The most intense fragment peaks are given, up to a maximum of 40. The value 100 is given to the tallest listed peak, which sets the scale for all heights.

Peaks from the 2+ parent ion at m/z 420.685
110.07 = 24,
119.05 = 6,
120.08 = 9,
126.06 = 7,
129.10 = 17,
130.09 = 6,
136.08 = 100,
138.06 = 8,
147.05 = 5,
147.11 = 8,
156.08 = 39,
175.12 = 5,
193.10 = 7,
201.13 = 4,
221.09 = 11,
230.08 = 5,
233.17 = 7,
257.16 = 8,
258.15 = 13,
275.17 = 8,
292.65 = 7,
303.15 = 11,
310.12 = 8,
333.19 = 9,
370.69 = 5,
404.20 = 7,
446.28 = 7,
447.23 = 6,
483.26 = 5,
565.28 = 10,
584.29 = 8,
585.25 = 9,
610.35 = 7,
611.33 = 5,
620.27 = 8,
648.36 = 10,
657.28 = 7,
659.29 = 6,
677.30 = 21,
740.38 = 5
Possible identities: {"YGSETFH": "98%"}
Modifications: none
Chemical formula: C38H49N9O13
Theoretical neutral mass: 839.3450 Da
Bond coverage: 5 of 6
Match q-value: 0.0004
Peptide ends: one end was not made by the enzyme
Fragment matches:
110.07  imm(H)
120.08  imm(F)
136.08  imm(Y)
156.08  y1+
193.10  a2+
221.09  b2+
303.15  y2+
404.20  y3+
620.27  y5+
659.29  y6-H2O+
677.30  y6+

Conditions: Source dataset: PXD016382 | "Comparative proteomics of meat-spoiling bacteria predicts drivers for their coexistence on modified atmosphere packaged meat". Experimental condition: material: bacterial cells; medium: meat simulation medium; time: exponential growth phase. Proteins were subjected to digestion with trypsin. Acquisition: HCD on Q Exactive HF-X.